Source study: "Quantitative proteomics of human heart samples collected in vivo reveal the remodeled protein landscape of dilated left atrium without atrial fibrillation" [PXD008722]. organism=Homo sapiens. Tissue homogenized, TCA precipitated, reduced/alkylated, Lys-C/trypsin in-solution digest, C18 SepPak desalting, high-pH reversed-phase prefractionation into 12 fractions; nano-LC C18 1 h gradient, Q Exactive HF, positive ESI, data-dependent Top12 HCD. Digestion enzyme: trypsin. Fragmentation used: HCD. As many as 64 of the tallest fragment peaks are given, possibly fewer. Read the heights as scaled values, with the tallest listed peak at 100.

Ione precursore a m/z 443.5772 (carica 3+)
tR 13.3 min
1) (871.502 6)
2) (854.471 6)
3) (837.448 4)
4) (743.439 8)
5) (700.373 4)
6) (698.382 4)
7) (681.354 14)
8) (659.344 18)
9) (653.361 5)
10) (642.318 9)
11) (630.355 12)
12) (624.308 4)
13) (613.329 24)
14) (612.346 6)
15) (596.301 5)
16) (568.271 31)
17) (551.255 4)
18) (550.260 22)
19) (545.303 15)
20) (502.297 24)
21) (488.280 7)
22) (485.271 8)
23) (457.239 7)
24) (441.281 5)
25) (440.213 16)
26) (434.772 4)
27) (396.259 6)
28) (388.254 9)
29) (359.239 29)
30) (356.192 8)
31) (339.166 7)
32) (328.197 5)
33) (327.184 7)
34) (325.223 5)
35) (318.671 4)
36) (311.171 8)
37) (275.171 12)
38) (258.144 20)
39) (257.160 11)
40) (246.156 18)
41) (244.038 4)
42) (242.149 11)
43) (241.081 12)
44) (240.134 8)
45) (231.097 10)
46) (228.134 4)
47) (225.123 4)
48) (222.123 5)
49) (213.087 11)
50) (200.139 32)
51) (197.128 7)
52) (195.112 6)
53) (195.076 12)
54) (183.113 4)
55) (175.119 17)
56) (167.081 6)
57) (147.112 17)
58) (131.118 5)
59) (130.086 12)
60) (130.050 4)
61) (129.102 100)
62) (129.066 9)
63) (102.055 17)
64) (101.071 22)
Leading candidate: EEAKQIQNLQK
Confidence in the match: 99%
PTMs: none; Chemical formula: C56H97N17O20; Calculated monoisotopic mass: 1327.7096 Da; Mass error: +0.1 ppm; Source protein: cAMP-dependent protein kinase type I-alpha regulatory subunit (PRKAR1A, P10644)
Peak identities:
129.102: y1-H2O
568.271: b5-H2O
613.329: y5-NH3
502.297: y4
101.071: imm(Q)
258.144: y2-NH3
147.112: y1
102.055: a1
440.213: b4-H2O
681.354: b6-H2O
130.086: y1-NH3
241.081: b2-H2O
630.355: y5
275.171: y2
257.160: y2-H2O
231.097: a2
388.254: y3
485.271: y4-NH3
743.439: y6
356.192: internal IQN
457.239: internal EAKQ
871.502: y7
854.471: y7-NH3
328.197: internal AKQ
Another precursor seems to contribute: AKLQTENGELAR (3+, m/z 443.91): y1 175.119, b2 200.139, y2 246.156, y3 359.239, b4 441.281, y4 488.280, y5 545.303, y6 659.344